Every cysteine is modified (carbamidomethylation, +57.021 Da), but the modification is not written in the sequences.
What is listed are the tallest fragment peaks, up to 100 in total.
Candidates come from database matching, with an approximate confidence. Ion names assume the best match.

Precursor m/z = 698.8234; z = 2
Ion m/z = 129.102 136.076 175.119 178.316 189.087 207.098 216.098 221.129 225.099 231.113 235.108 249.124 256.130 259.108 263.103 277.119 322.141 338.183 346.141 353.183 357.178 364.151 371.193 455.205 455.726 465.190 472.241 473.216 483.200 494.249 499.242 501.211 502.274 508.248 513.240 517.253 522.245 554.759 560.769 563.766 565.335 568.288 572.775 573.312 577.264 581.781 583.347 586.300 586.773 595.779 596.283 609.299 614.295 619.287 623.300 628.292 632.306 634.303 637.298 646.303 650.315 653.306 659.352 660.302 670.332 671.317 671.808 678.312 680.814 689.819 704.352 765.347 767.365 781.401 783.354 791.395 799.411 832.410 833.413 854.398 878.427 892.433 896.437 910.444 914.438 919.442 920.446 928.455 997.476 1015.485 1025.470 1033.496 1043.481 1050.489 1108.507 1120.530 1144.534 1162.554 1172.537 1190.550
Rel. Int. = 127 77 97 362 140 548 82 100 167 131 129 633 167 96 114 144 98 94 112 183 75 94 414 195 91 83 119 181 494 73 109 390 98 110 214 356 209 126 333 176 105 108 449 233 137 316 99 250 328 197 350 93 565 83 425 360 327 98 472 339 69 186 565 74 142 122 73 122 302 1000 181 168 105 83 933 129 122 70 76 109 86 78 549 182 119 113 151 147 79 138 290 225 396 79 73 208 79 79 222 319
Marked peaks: 207.098 -> y2; 783.354 -> y7; 896.437 -> y8; 1033.496 -> y9; 517.253 -> y9++; 1120.530 -> y10; 560.769 -> y10++; 634.303 -> y11++; 277.119 -> b2; 364.151 -> b3; 501.211 -> b4; 614.295 -> b5; 671.317 -> b6; 799.411 -> b7; 928.455 -> b8; 1043.481 -> b9; 522.245 -> b9++; 1190.550 -> b10; 595.779 -> b10++; 646.303 -> b11++; 189.087 -> y2-H2O; 765.347 -> y7-H2O; 878.427 -> y8-H2O; 1015.485 -> y9-H2O; 508.248 -> y9-H2O++; 259.108 -> b2-H2O; 346.141 -> b3-H2O; 483.200 -> b4-H2O; 596.283 -> b5-H2O; 653.306 -> b6-H2O; 781.401 -> b7-H2O; 910.444 -> b8-H2O; 455.726 -> b8-H2O++; 1025.470 -> b9-H2O; 513.240 -> b9-H2O++; 1172.537 -> b10-H2O; 586.773 -> b10-H2O++; 637.298 -> b11-H2O++; 249.124 -> a2; 473.216 -> a4; 586.300 -> a5; 1162.554 -> a10; 689.819 -> p-H2O++; 225.099 -> internal SH; 235.108 -> internal FS; 263.103 -> internal DF; 338.183 -> internal SHL
Best match: EFSHLGKEDFTS
Confidence in the match: confident, 99%
Modified residues: none | Precursor mass error: +1.1 ppm | Share of listed intensity explained: 60% | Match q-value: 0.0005 | Protein: Vitamin D-binding protein (GC, P02774) | Protein positions: 31-42 | Protein's organism: Homo sapiens | Observed mass: 1395.632 Da | Order not fixed by the main ion series: none

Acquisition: The biological material was derived from Homo sapiens. Conditions of this sample: method: Orbitrap Fusion Lumos, trypsin digest, EThcD. Digestion: trypsin. Fragmentation technique: HCD.